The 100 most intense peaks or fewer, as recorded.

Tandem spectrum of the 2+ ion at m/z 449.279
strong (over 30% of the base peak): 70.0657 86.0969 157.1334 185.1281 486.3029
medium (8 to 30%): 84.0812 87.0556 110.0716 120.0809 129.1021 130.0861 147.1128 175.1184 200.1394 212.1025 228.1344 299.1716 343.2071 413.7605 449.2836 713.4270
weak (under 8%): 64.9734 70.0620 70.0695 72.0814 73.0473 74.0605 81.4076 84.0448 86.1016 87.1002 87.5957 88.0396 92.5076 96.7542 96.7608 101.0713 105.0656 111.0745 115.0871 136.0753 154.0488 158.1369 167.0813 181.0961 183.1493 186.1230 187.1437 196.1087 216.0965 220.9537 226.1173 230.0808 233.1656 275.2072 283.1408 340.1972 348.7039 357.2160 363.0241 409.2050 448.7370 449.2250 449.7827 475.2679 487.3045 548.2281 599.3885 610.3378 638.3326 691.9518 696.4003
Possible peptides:
- ALNLPNKK, 99%
PTMs: none | Explained intensity: 77% | Bond coverage: 6 of 7 | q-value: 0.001 | Measured neutral mass: 896.543 Da
Assigned peaks:
70.0657: immonium P
84.0812: immonium K-NH3
86.0969: immonium L/I
87.0556: immonium N
87.1002: immonium L/I isotope
129.1021: y1-H2O
130.0861: y1-NH3
147.1128: y1
157.1334: a2
158.1369: a2 isotope
185.1281: b2
200.1394: int(LN-CO)
212.1025: int(PN)
228.1344: int(LN)
275.2072: y2
299.1716: b3
340.1972: int(PNK)
348.7039: y6-NH3++
357.2160: y6++
413.7605: y7++
486.3029: y4
487.3045: y4 isotope
599.3885: y5
696.4003: y6-NH3
713.4270: y6

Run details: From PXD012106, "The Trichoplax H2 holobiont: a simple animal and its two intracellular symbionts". Species of origin: Trichoplax sp. H2. Recorded for this sample: material: whole animals. Digestion was done with trypsin. Recorded with HCD fragmentation (instrument: Q Exactive).